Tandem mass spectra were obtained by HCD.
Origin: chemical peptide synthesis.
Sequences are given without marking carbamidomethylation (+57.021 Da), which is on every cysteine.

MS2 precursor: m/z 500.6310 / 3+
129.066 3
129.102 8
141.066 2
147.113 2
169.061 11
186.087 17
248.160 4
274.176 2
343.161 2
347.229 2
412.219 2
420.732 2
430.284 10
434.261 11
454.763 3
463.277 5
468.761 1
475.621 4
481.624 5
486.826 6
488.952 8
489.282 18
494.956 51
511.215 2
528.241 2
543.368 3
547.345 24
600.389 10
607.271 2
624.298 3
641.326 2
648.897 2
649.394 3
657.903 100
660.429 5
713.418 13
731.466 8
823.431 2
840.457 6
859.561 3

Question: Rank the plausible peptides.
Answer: GQDNLIKAILSVTK 0.99

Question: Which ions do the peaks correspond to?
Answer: y1+ 147.113; y2+ 248.160; y3+ 347.229; y4+ 434.261; y5+ 547.345; y5++ 274.176; y6+ 660.429; y7+ 731.466; y8+ 859.561; y8++ 430.284; y9++ 486.826; y10++ 543.368; y11++ 600.389; y12++ 657.903; y13+++ 481.624; b2+ 186.087; b5+ 528.241; b6+ 641.326; b8+ 840.457; b8++ 420.732; y1-H2O+ 129.102; y12-H2O++ 648.897; y12-NH3++ 649.394; y13-NH3++ 713.418; b2-NH3+ 169.061; b5-NH3+ 511.215; b6-NH3+ 624.298; b8-NH3+ 823.431; b8-NH3++ 412.219; b9-NH3++ 468.761; precursor-NH3+++ 494.956; DNL internal 343.161